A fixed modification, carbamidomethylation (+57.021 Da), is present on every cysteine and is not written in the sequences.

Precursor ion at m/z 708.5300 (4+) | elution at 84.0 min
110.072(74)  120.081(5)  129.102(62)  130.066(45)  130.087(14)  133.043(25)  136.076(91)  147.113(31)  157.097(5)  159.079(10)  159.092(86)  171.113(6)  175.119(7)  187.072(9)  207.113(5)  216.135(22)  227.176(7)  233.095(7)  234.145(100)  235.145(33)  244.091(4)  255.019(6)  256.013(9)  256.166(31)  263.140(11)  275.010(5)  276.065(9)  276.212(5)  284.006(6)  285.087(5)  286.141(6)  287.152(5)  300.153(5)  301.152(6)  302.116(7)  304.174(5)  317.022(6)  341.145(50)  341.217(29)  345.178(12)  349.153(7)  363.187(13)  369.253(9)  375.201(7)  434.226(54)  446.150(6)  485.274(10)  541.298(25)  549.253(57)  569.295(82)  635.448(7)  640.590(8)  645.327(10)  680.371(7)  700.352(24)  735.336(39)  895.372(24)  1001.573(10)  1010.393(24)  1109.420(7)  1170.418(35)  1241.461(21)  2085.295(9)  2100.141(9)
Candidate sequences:
  FRQHMENEM[Oxidation]AHYACDCWDAESK (0.60)
  FRQHM[Oxidation]ENEMAHYACDCWDAESK (0.35)
Too few site-determining ions to place the modification firmly.
Protein match: Glycine--tRNA ligase (GARS1, P41250)
Ion assignments (top candidate): {"y1": 147.11, "y2": 234.15, "y3": 363.19, "y4": 434.23, "y5": 549.25, "y6": 735.34, "y7": 895.37, "y8": 1010.39, "y9": 1170.42, "y10": 1241.46, "b2": 304.17, "b4": 569.30, "y1-H2O": 129.10, "y1-NH3": 130.09, "y2-H2O": 216.14, "y3-H2O": 345.18, "b2-NH3": 287.15, "a4": 541.30, "DA internal": 187.07, "EN internal": 244.09, "CD internal": 276.07, "WD internal": 302.12, "imm H": 110.07, "imm F": 120.08, "imm C(cam)": 133.04, "imm Y": 136.08, "imm W": 159.09}

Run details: The analysed material came from Homo sapiens. Conditions of this sample: strain: HEK293T; material: cells; method: Q Exactive, data-dependent MS/MS. enzyme=trypsin. Fragmentation by HCD.